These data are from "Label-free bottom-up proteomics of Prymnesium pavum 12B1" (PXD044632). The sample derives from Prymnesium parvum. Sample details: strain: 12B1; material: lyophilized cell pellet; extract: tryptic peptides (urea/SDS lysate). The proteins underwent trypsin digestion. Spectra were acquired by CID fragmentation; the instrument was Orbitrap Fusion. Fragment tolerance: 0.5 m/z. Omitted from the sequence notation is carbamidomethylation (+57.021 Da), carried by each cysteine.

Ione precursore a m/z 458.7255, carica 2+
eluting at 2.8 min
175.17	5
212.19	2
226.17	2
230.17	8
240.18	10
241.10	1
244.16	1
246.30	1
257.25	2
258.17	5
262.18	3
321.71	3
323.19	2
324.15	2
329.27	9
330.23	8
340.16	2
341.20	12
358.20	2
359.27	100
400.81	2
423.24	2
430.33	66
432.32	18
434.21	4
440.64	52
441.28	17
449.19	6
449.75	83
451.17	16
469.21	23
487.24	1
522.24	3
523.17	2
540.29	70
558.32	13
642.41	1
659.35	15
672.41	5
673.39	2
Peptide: EQTQAPSR
Match confidence: 0.99
Formula: C36H61N13O15; Error: -5.0 ppm; Cleavages seen: 5 of 7; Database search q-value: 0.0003; Organism: Prymnesium parvum; Order taken from the database: E1-Q2, T3-Q4
Peak labels: {"y(1)": 175.17, "y(2)": 262.18, "y(3)": 359.27, "y(4)": 430.33, "y(6)": 659.35, "b(2)": 258.17, "b(4)": 487.24, "b(2)-H2O": 240.18, "b(3)-H2O": 341.20, "b(4)-H2O": 469.21, "b(5)-H2O": 540.29, "a(2)": 230.17, "y(5) or b(5)": 558.32, "prec-H2O^2+": 449.75}